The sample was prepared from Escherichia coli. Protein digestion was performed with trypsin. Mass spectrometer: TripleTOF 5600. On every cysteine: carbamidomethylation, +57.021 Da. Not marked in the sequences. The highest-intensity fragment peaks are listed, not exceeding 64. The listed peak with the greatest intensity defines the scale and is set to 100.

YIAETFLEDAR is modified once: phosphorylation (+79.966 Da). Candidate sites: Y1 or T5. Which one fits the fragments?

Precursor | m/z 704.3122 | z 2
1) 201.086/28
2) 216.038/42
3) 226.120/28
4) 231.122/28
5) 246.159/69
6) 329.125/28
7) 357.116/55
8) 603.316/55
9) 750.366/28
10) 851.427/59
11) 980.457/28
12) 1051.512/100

Result: site Y1, Y[Phospho]IAETFLEDAR. For b2 at 357.116, y7 at 851.427 and y9 at 1051.512, Y1 gives a match and placement on T5 gives none.

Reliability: 99%
Identified fragments: 201.086 [internal AE]; 246.159 [y2]; 329.125 [a2]; 357.116 [b2]; 603.316 [y5]; 750.366 [y6]; 851.427 [y7]; 980.457 [y8]; 1051.512 [y9]